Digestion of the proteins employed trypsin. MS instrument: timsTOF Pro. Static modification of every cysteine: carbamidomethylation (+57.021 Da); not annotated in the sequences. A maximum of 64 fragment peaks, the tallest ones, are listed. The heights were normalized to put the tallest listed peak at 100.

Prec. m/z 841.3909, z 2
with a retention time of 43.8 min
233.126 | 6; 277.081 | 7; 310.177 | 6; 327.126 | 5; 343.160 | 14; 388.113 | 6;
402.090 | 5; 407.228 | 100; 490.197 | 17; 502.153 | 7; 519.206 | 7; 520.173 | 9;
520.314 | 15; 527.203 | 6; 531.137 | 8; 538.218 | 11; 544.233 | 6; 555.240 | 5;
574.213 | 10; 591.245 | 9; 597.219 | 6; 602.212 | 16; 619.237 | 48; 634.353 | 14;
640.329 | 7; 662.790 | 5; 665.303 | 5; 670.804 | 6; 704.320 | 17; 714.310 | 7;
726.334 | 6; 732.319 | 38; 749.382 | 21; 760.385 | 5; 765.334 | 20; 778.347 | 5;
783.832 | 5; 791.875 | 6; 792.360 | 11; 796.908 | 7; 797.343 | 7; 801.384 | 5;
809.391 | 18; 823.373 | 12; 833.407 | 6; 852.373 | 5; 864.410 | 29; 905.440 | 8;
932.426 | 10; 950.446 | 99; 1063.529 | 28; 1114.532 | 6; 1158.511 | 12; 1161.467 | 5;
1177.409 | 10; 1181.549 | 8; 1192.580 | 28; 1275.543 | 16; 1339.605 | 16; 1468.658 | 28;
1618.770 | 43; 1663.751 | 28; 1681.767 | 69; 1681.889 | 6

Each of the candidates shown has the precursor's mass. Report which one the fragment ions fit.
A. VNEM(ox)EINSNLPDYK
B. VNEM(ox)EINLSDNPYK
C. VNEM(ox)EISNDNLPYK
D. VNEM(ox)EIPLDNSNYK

It is C, VNEM(ox)EISNDNLPYK. b and y ions matched: 11 for A, 12 for B, 15 for C and 10 for D.

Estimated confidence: very high
Fragment annotation: 310.18 (y2), 343.16 (b3), 407.23 (y3), 490.20 (b4), 520.17 (internal NEM(ox)E), 520.31 (y4), 555.24 (b5-CH4SO), 591.25 (a5), 602.21 (b5-NH3), 619.24 (b5), 634.35 (y5), 714.31 (b6-H2O), 732.32 (b6), 749.38 (y6), 809.39 (parent-CH4SO^2+), 950.45 (y8), 1063.53 (y9), 1192.58 (y10), 1275.54 (b11), 1339.61 (y11), 1468.66 (y12), 1681.77 (parent)